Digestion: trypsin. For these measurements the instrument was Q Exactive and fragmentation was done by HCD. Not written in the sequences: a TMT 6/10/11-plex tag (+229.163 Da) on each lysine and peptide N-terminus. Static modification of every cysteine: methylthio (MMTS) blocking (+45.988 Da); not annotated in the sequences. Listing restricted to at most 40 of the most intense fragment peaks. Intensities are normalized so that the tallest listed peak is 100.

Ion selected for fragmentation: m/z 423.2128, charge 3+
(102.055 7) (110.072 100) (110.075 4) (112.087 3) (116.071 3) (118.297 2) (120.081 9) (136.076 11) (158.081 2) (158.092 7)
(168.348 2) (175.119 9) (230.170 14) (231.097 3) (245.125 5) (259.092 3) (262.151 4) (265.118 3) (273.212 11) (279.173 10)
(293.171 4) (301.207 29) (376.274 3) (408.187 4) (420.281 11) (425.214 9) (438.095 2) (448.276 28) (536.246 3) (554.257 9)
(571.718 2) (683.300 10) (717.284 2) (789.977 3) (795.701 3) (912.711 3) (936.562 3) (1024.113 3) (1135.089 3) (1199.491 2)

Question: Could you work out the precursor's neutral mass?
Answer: M = (m/z − 1.00728) × 3 = 1266.617 Da.

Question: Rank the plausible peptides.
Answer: AFHEEYSR
Confidence: 0.99

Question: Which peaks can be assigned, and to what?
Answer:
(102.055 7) [E immonium] (110.072 100) [H immonium] (110.075 4) [unknown] (112.087 3) [R-17 immonium] (116.071 3) [unknown] (118.297 2) [unknown] (120.081 9) [F immonium] (136.076 11) [Y immonium] (158.081 2) [unknown] (158.092 7) [y1-17]
(168.348 2) [unknown] (175.119 9) [y1] (230.170 14) [whole tag] (231.097 3) [int EE-28] (245.125 5) [y2-17] (259.092 3) [int EE] (262.151 4) [y2] (265.118 3) [unknown] (273.212 11) [a1] (279.173 10) [unknown]
(293.171 4) [b3^2] (301.207 29) [b1] (376.274 3) [unknown] (408.187 4) [y3-17] (420.281 11) [a2] (425.214 9) [y3] (438.095 2) [unknown] (448.276 28) [b2] (536.246 3) [y4-18] (554.257 9) [y4]
(571.718 2) [unknown] (683.300 10) [y5] (717.284 2) [unknown] (789.977 3) [unknown] (795.701 3) [unknown] (912.711 3) [unknown] (936.562 3) [unknown] (1024.113 3) [unknown] (1135.089 3) [unknown] (1199.491 2) [unknown]

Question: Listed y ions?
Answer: y1, y2, y3, y4 and y5.

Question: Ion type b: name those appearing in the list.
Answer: b1, b2 and b3.

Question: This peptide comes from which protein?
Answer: Ubiquitin carboxyl-terminal hydrolase 28 (USP28, A0A5F9C2E6), residues 765 to 772.